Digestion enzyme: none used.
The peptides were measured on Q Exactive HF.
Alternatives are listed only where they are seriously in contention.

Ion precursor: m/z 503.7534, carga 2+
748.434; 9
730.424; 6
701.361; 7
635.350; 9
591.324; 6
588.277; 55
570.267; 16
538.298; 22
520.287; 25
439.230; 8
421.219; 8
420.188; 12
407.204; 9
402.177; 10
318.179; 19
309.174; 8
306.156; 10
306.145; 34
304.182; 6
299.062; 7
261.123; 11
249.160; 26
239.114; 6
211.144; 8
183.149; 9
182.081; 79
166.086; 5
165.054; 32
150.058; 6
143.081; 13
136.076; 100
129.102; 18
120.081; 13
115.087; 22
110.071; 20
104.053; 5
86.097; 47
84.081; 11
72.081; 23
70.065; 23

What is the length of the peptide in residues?
It contains 9 residues.

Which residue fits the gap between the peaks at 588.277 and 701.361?
Peak-to-peak difference 113.084; matches leucine or isoleucine (L/I), residue mass 113.084.

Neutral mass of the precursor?
1005.492 Da, where the mass equals 2 times (m/z − 1.00728).

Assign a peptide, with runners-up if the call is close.
AAYIPAHTY
Chance of being right: 0.99
Not ruled out: none

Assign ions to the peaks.
182.081 [y1] | 420.188 [y3] | 588.277 [y5] | 701.361 [y6] | 143.081 [b2] | 306.145 [b3] | 402.177 [y3-H2O] | 570.267 [y5-H2O] | 115.087 [a2] | 183.149 [IP-CO internal] | 211.144 [IP internal] | 239.114 [HT internal] | 306.156 [PAH internal] | 407.204 [PAHT internal] | 70.065 [P immonium] | 86.097 [L/I immonium] | 110.071 [H immonium] | 136.076 [Y immonium]